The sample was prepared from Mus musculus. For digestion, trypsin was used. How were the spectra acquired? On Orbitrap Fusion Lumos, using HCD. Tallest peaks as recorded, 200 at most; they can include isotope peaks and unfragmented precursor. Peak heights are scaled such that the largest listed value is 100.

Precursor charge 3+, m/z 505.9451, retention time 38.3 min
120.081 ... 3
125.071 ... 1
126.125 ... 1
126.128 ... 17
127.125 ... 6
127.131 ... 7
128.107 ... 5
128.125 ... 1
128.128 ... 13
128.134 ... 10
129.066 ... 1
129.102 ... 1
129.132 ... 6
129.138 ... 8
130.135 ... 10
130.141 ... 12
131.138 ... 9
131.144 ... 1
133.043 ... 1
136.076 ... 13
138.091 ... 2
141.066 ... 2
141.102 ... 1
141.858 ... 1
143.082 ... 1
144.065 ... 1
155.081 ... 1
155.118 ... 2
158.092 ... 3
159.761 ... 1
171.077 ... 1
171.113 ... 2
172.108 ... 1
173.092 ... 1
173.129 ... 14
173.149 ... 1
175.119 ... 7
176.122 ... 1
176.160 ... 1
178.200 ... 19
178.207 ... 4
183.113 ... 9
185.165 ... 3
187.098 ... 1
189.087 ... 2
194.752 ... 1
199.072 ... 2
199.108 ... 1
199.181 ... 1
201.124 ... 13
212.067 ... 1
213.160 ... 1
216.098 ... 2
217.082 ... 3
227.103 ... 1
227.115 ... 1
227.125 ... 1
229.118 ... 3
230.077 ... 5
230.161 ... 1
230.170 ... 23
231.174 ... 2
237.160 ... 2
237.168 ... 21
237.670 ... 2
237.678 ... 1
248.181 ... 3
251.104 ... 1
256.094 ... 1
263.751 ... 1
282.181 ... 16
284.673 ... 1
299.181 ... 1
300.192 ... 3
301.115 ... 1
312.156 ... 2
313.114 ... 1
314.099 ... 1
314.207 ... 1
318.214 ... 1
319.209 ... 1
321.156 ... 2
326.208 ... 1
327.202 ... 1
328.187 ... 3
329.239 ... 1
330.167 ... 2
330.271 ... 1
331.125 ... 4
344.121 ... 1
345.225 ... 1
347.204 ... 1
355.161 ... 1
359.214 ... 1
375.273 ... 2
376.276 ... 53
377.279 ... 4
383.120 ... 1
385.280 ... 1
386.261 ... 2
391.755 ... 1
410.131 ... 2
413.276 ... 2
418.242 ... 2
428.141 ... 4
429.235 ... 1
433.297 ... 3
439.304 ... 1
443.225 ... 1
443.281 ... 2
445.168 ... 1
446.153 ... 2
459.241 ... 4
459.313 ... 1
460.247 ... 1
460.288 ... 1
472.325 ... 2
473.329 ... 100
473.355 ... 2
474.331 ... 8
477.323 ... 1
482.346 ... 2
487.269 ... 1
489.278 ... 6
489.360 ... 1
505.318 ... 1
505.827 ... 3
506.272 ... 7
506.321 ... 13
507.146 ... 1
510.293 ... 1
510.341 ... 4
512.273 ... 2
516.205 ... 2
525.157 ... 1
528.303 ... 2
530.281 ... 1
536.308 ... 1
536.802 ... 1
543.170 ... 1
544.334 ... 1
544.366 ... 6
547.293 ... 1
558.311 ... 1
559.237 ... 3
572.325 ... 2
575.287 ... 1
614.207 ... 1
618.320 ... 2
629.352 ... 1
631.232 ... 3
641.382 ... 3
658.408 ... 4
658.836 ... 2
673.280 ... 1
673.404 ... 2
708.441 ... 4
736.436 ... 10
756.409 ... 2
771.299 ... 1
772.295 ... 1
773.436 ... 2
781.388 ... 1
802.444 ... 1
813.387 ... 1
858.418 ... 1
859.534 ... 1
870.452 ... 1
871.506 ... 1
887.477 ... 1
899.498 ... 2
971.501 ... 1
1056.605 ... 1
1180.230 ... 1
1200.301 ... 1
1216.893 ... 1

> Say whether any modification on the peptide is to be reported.
Yes, a TMT 6/10/11-plex tag on K12.

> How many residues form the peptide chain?
It contains 12 residues.

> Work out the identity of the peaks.
126.125 is reporter, 126.128 is reporter, 127.125 is reporter, 127.131 is reporter, 128.125 is reporter, 128.128 is reporter, 128.134 is reporter, 129.132 is reporter, 129.138 is reporter, 130.135 is reporter, 130.141 is reporter, 131.138 is reporter, 131.144 is reporter, 173.129 is a2, 183.113 is b2-H2O, 185.165 is internal-VL-CO, 189.087 is internal-DT-CO, 199.072 is internal-DT-H2O, 201.124 is b2, 213.160 is internal-VL, 216.098 is internal-TN, 217.082 is internal-DT, 229.118 is internal-LD, 230.077 is internal-ND, 230.170 is intact tag, 231.174 is intact tag iso1, 237.168 is y2 2+, 237.670 is y2 2+ iso1, 282.181 is b3-H2O, 300.192 is b3, 301.115 is internal-DNA, 312.156 is internal-LDT-H2O, 313.114 is internal-DTN-H2O, 314.207 is internal-TVL, 328.187 is internal-VLD, 330.167 is internal-LDT, 331.125 is internal-DTN, 344.121 is internal-NDN, 376.276 is y1, 377.279 is y1 iso1, 385.280 is a4, 413.276 is b4, 429.235 is internal-TVLD, 445.168 is internal-TNDN, 446.153 is internal-DTND, 473.329 is y2, 474.331 is y2 iso1, 510.293 is b5-H2O, 528.303 is b5, 544.366 is y3, 629.352 is b6, 641.382 is y4-NH3, 658.408 is y4, 756.409 is y5-NH3, 773.436 is y5, 858.418 is b8, 870.452 is y6-NH3, 887.477 is y6, 971.501 is y7-NH3

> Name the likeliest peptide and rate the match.
- VTVLDTNDNAPK[TMT6plex] (0.99)

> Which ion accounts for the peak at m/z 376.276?
The ion observed at m/z 376.276 is y1. It represents the last residue (K), charge 1+.

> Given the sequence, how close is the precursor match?
Calc. m/z 505.9454, error -0.6 ppm.